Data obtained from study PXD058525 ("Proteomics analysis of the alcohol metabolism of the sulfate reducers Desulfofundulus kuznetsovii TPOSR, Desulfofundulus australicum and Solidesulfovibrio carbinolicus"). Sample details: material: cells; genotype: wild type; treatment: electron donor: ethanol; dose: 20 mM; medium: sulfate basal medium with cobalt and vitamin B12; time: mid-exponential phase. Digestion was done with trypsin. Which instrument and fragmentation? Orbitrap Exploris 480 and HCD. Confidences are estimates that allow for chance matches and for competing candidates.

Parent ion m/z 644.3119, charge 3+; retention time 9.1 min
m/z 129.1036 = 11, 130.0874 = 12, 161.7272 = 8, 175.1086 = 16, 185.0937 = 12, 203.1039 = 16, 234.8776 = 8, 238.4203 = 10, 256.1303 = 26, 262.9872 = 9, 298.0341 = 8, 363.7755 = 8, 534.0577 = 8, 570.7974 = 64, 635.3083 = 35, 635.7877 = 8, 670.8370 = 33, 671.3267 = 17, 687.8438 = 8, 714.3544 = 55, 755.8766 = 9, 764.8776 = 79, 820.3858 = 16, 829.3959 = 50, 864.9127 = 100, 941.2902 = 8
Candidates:
1. TTAETSAEPAGSPEEAARR, probability 90%
Chemical formula: C77H127N25O33
Theoretical neutral mass: 1929.9028 Da
Error: +5.7 ppm
Share of listed intensity explained: 81%
Protein: Phosphohydrolase (C3Y92_14415, A0A4P6HQD4)
Peak labels: a2 = 175.1086, b2-H2O = 185.0937, b2 = 203.1039, b3-H2O = 256.1303, y11^2+ = 570.7974, y12^2+ = 635.3083, y13^2+ = 670.8370, y14^2+ = 714.3544, y15-H2O^2+ = 755.8766, y15^2+ = 764.8776, y16-H2O^2+ = 820.3858, y16^2+ = 829.3959, y17^2+ = 864.9127